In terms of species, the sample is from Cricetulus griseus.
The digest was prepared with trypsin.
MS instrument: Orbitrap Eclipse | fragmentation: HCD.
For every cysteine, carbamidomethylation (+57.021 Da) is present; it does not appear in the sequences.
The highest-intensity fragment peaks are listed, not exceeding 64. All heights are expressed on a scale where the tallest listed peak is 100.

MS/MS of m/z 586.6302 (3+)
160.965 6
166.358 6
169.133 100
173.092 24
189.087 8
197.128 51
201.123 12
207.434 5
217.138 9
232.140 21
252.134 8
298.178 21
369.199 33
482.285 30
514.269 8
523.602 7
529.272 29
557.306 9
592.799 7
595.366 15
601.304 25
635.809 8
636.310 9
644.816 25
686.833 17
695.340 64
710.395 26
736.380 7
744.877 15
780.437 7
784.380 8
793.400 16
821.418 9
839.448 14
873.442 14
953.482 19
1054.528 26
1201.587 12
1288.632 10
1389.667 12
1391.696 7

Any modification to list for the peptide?
None.

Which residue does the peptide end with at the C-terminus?
Arginine [R].

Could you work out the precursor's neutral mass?
1756.869 Da, found by subtracting 1.00728 from the m/z and multiplying the difference by 3.

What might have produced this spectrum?
ATPVTSFTNEDLLHGR (0.99)

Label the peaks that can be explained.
[(232.14, "y2+"), (369.20, "y3+"), (482.29, "y4+"), (595.37, "y5+"), (710.40, "y6+"), (839.45, "y7+"), (953.48, "y8+"), (1054.53, "y9+"), (1201.59, "y10+"), (601.30, "y10++"), (1288.63, "y11+"), (644.82, "y11++"), (695.34, "y12++"), (744.88, "y13++"), (793.40, "y14++"), (529.27, "y14+++"), (173.09, "b2+"), (821.42, "y7-H2O+"), (635.81, "y11-H2O++"), (636.31, "y11-NH3++"), (686.83, "y12-NH3++"), (252.13, "b3-H2O+"), (169.13, "PV-CO internal"), (189.09, "TS internal"), (197.13, "PV internal"), (201.12, "VT internal"), (298.18, "TPV internal")]